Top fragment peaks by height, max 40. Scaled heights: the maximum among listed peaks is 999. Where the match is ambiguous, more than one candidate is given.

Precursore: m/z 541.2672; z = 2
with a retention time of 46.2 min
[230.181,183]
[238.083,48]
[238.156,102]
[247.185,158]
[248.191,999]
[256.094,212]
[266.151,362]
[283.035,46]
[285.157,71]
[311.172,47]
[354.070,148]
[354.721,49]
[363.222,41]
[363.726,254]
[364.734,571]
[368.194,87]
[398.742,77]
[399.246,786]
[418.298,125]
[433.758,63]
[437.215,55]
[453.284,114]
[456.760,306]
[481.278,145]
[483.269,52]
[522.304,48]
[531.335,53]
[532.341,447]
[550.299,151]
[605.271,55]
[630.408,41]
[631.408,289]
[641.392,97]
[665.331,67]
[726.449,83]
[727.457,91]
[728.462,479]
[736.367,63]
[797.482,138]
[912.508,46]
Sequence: ADS[Phospho]PVNGLPK[Label:2H(4)], 99%
Modifications: phosphorylation on S3 and a SILAC label on K10
Share of listed intensity explained: 72%
Bonds covered: 5 of 9
Protein's organism: Homo sapiens
Measured neutral mass: 1080.520 Da
Peaks accounted for: 248.19 = y2, 399.25 = y8-H3PO4++, 364.73 = y7++, 728.46 = y7, 532.34 = y5, 456.76 = y9-H3PO4++, 631.41 = y6, 256.09 = b3-H3PO4, 230.18 = y2-H2O, 354.07 = b3, 481.28 = internal PVNGL, 797.48 = y8-H3PO4, 418.30 = y4, 368.19 = internal PVNG, 285.16 = internal NGL, 736.37 = b8-H3PO4, 311.17 = internal PVN, 912.51 = y9-H3PO4, 283.04 = internal DS[Phospho]

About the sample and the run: Origin (species): Homo sapiens. Experimental condition: strain: Jurkat (CD22BBz CAR clone) co-incubated with NALM6; material: cells; time: 15 min co-incubation; extract: phosphopeptides (TiO2 and Fe-NTA enrichment); fraction: high pH fraction 11. Proteins were subjected to digestion with trypsin. The instrument was Q Exactive HF-X, and the fragmentation method was HCD.